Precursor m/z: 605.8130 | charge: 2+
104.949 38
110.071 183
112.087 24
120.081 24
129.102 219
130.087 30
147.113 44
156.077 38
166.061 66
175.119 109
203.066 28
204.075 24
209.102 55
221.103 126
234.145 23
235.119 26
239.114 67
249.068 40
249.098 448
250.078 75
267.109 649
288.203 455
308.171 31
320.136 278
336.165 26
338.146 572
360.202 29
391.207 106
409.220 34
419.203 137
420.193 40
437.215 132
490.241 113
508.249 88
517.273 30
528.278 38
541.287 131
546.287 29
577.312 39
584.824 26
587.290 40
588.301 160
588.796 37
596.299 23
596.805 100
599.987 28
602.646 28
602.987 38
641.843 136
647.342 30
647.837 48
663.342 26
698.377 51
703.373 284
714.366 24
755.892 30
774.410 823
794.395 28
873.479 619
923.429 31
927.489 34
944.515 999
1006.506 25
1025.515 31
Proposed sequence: EHAVAVSNDLR (0.99)
Mods: none; Share of listed intensity explained: 77%; Order taken from the database: V6-S7, N8-D9
Marked peaks:
ion	m/z
imm. H	110.071
imm. R-NH3	112.087
y1	175.119
internal HA	209.102
a2	239.114
b2-H2O	249.098
b2	267.109
y2	288.203
internal HAV	308.171
b3-H2O	320.136
b3	338.146
a4	409.220
b4-H2O	419.203
b4	437.215
b5-H2O	490.241
b5	508.249
y4	517.273
y10²⁺	541.287
parent-H2O²⁺	596.805
y6	703.373
y7	774.410
y8	873.479
b9	923.429
y9-NH3	927.489
y9	944.515

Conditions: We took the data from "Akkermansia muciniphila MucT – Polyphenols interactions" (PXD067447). Organism(s): Akkermansia muciniphila ATCC BAA-835. Cleavage enzyme: trypsin. Note that the data were acquired on Orbitrap Exploris 480 with HCD fragmentation.